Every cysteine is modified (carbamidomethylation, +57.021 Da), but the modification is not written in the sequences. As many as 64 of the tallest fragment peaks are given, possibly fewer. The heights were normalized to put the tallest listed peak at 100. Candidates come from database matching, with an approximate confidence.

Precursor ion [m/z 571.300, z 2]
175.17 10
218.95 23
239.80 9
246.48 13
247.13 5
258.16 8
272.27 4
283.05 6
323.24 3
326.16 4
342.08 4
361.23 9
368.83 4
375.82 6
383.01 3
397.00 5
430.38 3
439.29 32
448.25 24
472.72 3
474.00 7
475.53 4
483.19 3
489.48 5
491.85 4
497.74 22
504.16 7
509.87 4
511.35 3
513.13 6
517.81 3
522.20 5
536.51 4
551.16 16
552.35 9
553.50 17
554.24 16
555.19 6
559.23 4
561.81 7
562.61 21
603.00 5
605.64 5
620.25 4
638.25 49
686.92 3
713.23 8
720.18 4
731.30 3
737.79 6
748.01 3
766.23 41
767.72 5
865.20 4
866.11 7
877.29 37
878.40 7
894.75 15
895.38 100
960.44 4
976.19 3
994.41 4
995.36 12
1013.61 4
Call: FVEKSFQEK
Reliability: 0.99
Modified residues: none
Molecular formula: C53H80N12O16
Calculated monoisotopic mass: 1140.5815 Da
Intensity explained: 50%
Backbone bonds with an ion: 6 of 8
Protein's organism: Trichococcus patagoniensis
Precursor neutral mass: 1140.585 Da
Residues the ladder does not order: F6-E8
Annotated peaks:
175.17 10 unknown
218.95 23 a2
239.80 9 unknown
246.48 13 unknown
247.13 5 b2
258.16 8 unknown
272.27 4 unknown
283.05 6 unknown
323.24 3 unknown
326.16 4 unknown
342.08 4 unknown
361.23 9 unknown
368.83 4 unknown
375.82 6 unknown
383.01 3 unknown
397.00 5 unknown
430.38 3 unknown
439.29 32 y7-H2O²⁺
448.25 24 y7²⁺
472.72 3 unknown
474.00 7 unknown
475.53 4 unknown
483.19 3 unknown
489.48 5 unknown
491.85 4 unknown
497.74 22 y8²⁺
504.16 7 b4
509.87 4 unknown
511.35 3 unknown
513.13 6 unknown
517.81 3 unknown
522.20 5 unknown
536.51 4 unknown
551.16 16 y4
552.35 9 unknown
553.50 17 unknown
554.24 16 unknown
555.19 6 unknown
559.23 4 unknown
561.81 7 unknown
562.61 21 unknown
603.00 5 unknown
605.64 5 unknown
620.25 4 y5-H2O
638.25 49 y5
686.92 3 unknown
713.23 8 unknown
720.18 4 b6-H2O
731.30 3 unknown
737.79 6 unknown
748.01 3 unknown
766.23 41 y6
767.72 5 unknown
865.20 4 unknown
866.11 7 unknown
877.29 37 unknown
878.40 7 unknown
894.75 15 unknown
895.38 100 y7
960.44 4 unknown
976.19 3 unknown
994.41 4 y8
995.36 12 b8
1013.61 4 unknown

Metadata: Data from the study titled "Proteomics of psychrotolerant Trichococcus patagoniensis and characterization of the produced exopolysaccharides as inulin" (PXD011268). Species: Trichococcus patagoniensis. Sample conditions: strain: DSM 18806T; material: cells; treatment: growth at 30 °C; extract: French press lysate, in-gel tryptic digest; fraction: gel slice b. Cleavage enzyme: trypsin. Which instrument and fragmentation? LTQ Orbitrap and CID. Fragments were measured at unit resolution, so match them within 0.5 m/z.